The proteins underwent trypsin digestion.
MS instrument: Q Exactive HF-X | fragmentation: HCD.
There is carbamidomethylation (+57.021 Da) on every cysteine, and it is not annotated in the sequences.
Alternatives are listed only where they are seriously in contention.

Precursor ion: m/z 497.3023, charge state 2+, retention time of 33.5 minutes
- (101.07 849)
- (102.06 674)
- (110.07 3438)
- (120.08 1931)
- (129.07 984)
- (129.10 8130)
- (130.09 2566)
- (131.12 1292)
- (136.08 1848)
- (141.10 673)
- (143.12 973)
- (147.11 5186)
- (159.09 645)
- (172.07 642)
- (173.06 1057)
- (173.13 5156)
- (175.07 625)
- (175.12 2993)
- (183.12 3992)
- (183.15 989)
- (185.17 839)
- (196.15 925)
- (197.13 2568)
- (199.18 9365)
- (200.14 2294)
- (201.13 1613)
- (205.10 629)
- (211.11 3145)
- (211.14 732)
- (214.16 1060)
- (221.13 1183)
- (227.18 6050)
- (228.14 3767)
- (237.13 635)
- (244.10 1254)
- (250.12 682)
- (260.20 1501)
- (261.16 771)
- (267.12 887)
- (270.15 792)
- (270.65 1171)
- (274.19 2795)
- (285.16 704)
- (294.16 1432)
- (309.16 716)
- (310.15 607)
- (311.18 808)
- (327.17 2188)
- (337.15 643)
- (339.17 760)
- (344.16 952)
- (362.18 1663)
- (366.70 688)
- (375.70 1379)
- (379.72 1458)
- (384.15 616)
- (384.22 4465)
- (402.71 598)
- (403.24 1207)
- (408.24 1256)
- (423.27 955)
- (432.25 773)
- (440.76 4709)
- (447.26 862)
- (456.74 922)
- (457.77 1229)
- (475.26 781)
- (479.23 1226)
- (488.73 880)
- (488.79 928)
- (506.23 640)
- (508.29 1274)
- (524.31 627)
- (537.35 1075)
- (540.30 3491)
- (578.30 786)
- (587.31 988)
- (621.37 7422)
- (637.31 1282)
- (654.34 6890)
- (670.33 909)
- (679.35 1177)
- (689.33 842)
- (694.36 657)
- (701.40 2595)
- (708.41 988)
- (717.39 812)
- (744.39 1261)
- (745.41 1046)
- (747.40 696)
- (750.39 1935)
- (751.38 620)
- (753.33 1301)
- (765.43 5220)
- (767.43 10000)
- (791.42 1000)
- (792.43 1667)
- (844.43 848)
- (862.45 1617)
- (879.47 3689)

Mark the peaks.
102.06 [E immonium], 110.07 [H immonium], 175.12 [y1+], 199.18 [a2+], 227.18 [b2+], 270.65 [y4++], 274.19 [y2+], 375.70 [y6-NH3++], 384.22 [y6++], 403.24 [y3+], 432.25 [y7-NH3++], 440.76 [y7++], 488.79 [precursor-NH3++], 540.30 [y4+], 637.31 [y5-NH3+], 654.34 [y5+], 750.39 [y6-NH3+], 767.43 [y6+]

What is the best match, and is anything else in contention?
LLLNHEVR - 98%
Probable co-eluting peptide: LNGSPTYIK, 2+, precursor 496.78. Ions: 147.11 [y1+], 228.14 [b2+], 260.20 [y2+], 285.16 [b3+], 621.37 [y5+], 708.41 [y6+], 765.43 [y7+], 879.47 [y8+]